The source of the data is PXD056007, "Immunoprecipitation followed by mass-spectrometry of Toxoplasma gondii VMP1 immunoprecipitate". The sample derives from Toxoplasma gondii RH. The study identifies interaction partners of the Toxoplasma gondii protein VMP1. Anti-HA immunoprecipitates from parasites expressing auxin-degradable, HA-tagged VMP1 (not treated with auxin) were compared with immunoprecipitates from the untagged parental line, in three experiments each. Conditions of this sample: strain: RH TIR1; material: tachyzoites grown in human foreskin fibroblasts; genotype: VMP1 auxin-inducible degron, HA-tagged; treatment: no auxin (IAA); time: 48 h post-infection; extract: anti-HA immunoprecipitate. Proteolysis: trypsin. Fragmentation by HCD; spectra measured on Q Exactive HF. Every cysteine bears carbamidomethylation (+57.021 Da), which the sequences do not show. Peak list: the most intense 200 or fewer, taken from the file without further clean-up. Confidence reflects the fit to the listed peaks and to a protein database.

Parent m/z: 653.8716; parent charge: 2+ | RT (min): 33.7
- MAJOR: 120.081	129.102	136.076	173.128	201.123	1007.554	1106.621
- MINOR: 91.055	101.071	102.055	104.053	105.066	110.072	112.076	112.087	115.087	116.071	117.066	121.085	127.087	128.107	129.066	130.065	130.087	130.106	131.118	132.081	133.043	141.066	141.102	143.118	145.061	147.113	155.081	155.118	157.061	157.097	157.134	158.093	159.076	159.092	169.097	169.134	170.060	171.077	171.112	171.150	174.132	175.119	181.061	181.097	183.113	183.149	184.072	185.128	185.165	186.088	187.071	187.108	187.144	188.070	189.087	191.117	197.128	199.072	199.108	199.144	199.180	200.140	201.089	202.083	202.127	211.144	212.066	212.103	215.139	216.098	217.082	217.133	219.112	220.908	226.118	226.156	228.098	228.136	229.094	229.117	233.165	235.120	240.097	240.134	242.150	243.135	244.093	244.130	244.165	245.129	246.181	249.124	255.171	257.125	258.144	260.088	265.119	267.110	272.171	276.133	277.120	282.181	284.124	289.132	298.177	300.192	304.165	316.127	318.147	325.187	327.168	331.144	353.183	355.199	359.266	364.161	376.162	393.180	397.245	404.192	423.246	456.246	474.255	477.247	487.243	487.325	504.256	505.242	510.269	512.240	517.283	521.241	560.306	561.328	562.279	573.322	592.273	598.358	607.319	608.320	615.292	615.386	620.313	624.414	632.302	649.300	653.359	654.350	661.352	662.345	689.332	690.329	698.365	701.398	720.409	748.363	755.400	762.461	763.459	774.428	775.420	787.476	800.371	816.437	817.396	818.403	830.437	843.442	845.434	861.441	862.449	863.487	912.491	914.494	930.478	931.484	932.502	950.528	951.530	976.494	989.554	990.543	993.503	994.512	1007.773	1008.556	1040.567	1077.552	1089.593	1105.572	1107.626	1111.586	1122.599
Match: TVVGSTFQQIVK
Est. probability: 99%
Modifications: none; Calculated mass: 1305.7293 Da; Error: -0.5 ppm; Cleavages seen: 8 of 11; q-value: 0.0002; Protein match: protein disulfide-isomerase (BN1205_064730, B9PM19); Protein's organism: Toxoplasma gondii
Ion assignments:
147.113,y1
246.181,y2
359.266,y3
487.325,y4
615.386,y5
950.528,y8
1007.554,y9
1106.621,y10
201.123,b2
300.192,b3
129.102,y1-H2O
130.087,y1-NH3
598.358,y5-NH3
423.246,y7-H2O^2
989.554,y9-H2O
1089.593,y10-NH3
183.113,b2-H2O
282.181,b3-H2O
930.478,b9-H2O
173.128,a2
117.066,internal GS-CO
145.061,internal GS
157.097,internal VG
171.077,internal ST-H2O
171.150,internal VV-CO
189.087,internal ST
199.144,internal VV
226.118,internal VGS-H2O
242.150,internal QI
244.130,internal VGS
249.124,internal TF
257.125,internal QQ
276.133,internal FQ
393.180,internal GSTF
404.192,internal FQQ
505.242,internal TFQQ
101.071,Q immonium
120.081,F immonium
121.085,F immonium+i
130.106,y1-H2O+i
174.132,a2+i
202.127,b2+i
931.484,b9-H2O+i
951.530,y8+i
1008.556,y9+i
1107.626,y10+i